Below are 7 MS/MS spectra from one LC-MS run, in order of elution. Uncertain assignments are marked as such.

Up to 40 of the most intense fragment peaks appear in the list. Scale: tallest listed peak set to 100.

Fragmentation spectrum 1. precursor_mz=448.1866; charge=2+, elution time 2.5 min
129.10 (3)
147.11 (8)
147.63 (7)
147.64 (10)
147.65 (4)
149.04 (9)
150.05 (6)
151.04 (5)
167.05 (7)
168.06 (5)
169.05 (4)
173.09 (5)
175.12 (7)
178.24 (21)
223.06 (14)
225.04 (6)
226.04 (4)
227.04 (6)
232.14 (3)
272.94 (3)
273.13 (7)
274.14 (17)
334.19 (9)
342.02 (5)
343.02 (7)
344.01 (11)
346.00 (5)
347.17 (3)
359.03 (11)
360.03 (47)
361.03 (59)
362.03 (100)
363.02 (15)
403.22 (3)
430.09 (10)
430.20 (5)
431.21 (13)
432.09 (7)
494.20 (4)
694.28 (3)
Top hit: EAAEM[Oxidation]DGR isolated at M+1
How sure: 0.75
What each peak is:
- y1, 175.12
- y4-CH4SO, 430.20
- a2, 173.09
- y4, 494.20
- y2, 232.14
- y6, 694.28
- y3, 347.17

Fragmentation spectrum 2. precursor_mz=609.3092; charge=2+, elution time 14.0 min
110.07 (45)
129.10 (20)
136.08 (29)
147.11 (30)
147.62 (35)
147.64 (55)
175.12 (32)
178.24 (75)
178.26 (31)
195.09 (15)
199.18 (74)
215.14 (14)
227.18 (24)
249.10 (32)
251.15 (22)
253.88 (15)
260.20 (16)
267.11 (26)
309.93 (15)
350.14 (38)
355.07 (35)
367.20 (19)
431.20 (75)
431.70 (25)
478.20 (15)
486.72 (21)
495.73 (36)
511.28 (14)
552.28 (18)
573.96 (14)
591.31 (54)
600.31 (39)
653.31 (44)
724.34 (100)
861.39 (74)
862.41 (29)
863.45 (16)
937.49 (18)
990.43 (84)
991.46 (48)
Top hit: LIEHANNYSR isolated at M+1
How sure: 0.99
Monoisotopic mass: 1215.5996 Da
Residues whose order the peaks leave open: N6-S9
What each peak is:
- y6, 724.34
- y8, 990.43
- y7++, 431.20
- y7, 861.39
- a2, 199.18
- imm H, 110.07
- y5, 653.31
- y8++, 495.73
- int(EH-H2O), 249.10
- y1, 175.12
- imm Y, 136.08
- int(EH), 267.11
- b2, 227.18
- y8-H2O++, 486.72

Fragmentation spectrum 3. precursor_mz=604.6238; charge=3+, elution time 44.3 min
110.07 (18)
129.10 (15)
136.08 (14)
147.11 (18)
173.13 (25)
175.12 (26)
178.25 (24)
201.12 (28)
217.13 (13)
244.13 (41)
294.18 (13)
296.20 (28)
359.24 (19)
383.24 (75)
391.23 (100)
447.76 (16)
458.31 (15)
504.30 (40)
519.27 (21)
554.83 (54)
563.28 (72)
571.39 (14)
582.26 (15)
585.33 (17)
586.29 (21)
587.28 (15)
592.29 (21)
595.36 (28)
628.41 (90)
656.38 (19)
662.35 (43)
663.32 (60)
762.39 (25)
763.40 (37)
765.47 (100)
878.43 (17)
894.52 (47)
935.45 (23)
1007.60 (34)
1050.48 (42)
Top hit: GSPAHAAAVN[Deamidated]GDTVGDPFK
How sure: 0.99
Monoisotopic mass: 1810.8486 Da
Residues whose order the peaks leave open: G1-A7, G15-D16
What each peak is:
- y3, 391.23
- y5, 563.28
- b8, 663.32
- y6, 662.35
- y10, 1050.48
- y7, 763.40
- b9, 762.39
- y9, 935.45
- int(PAHAAA), 519.27
- b7, 592.29
- imm H, 110.07
- y1, 147.11
- y8, 878.43
- y1-H2O, 129.10
- y2, 294.18

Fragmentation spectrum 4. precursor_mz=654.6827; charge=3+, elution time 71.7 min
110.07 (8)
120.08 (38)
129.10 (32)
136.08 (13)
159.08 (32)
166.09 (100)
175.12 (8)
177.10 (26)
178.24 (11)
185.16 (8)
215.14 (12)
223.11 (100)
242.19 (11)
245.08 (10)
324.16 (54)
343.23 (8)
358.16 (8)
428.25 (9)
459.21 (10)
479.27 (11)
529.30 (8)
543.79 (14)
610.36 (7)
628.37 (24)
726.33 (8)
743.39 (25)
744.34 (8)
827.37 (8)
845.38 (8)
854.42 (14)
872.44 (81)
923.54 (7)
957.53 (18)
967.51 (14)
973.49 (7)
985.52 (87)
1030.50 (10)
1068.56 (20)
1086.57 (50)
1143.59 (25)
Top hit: SLEKPFKVLDDFPAAER
How sure: 0.40
What each peak is:
- imm F, 120.08
- y1, 175.12

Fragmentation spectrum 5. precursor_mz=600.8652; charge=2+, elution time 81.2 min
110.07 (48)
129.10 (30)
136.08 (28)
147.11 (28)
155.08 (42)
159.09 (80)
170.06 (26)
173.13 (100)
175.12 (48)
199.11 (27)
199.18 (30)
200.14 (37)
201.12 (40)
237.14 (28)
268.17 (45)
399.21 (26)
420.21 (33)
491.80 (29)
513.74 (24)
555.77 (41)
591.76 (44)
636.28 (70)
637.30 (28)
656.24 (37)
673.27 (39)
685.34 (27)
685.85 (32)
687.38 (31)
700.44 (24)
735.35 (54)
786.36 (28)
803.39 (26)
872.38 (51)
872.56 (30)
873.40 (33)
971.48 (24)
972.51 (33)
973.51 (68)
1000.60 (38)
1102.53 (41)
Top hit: SLQDTIIIGLK
How sure: 0.55
What each peak is:
- a2, 173.13
- b2, 201.12
- y9, 1000.60
- y8, 872.56
- y1-H2O, 129.10
- y9-H2O++, 491.80
- y1, 147.11

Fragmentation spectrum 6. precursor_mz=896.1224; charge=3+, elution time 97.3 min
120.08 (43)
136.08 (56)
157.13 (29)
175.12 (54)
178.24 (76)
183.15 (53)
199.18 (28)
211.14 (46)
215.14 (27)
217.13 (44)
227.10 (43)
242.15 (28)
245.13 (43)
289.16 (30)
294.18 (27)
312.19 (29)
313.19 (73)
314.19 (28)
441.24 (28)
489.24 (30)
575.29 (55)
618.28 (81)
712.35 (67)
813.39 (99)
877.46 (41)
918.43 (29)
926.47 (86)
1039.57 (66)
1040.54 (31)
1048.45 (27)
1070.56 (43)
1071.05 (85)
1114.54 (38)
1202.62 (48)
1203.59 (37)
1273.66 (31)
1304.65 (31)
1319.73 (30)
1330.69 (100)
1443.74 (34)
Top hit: FPLTSPEVN[Deamidated]QELGAYLLTHSQGQR
How sure: 0.55
Other candidates: FPLTSPEVNQ[Deamidated]ELGAYLLTHSQGQR, probability 0.20
These differ only in where the modification sits.
What each peak is for the leading candidate:
- y12, 1330.69
- y7, 813.39
- y8, 926.47
- y19++, 1071.05
- y6, 712.35
- y9, 1039.57
- imm Y, 136.08
- y5, 575.29
- y1, 175.12
- int(PL-CO), 183.15
- y10, 1202.62
- int(PL), 211.14
- a2, 217.13
- imm F, 120.08
- b2, 245.13
- int(PE), 227.10
- b10, 1114.54
- y11, 1273.66
- int(PLT), 312.19
- b4-H2O, 441.24
- int(LGA), 242.15
- int(PLT-H2O), 294.18
- int(LT), 215.14

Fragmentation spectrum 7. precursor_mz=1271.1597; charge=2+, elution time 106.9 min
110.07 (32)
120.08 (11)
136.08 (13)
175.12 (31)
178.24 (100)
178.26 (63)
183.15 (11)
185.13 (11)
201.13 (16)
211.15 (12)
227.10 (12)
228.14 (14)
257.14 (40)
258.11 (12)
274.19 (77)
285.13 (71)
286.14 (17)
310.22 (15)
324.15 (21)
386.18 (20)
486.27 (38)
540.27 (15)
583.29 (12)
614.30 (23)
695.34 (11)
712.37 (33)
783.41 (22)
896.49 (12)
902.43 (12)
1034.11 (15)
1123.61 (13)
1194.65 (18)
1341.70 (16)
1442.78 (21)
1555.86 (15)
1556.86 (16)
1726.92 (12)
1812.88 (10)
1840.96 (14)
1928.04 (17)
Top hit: HFTVESN[Deamidated]GLLTFAAGVLAPEPDVR
How sure: 0.65
Other candidates: HFTVESNGLLTFAAGVLAPEPDVR isolated at M+1, probability 0.20
The 1 Da shift has two readings: isotope or deamidation.
What each peak is for the leading candidate:
- y2, 274.19
- b2, 285.13
- a2, 257.14
- y4, 486.27
- y6, 712.37
- imm H, 110.07
- y1, 175.12
- b5, 614.30
- y7, 783.41
- y14, 1442.78
- b3, 386.18
- y12, 1194.65
- int(N[Deamidated]GL), 286.14
- y19, 1928.04
- y13, 1341.70
- y15 iso1, 1556.86
- int(TV), 201.13
- y15, 1555.86
- y18, 1840.96
- int(AGV), 228.14
- y11, 1123.61
- y8, 896.49
- int(PE), 227.10
- int(LA), 185.13
- y6-NH3, 695.34
- imm F, 120.08

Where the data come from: The biological material was derived from Moorella thermoacetica ATCC 39073. The sample: strain: ATCC 39073. Proteolysis: trypsin. For these measurements the instrument was Orbitrap Fusion Lumos and fragmentation was done by HCD.